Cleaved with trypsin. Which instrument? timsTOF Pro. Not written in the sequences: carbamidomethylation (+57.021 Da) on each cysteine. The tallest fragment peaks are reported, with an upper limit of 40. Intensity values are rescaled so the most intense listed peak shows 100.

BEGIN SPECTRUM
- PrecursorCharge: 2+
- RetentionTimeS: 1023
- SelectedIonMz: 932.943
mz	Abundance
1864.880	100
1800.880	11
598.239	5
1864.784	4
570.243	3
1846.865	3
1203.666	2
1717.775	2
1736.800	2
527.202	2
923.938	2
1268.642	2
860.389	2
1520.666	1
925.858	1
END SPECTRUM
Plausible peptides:
1. ACGTHAPYM[+15.9949]RPVYPTK (low, 60%)
Precursor neutral mass: 1863.871 Da
Interpreted peaks:
m/z 527.202: b5
m/z 570.243: a6
m/z 598.239: b6
m/z 923.938: precursor-H2O++
m/z 1520.666: b13
m/z 1864.880: precursor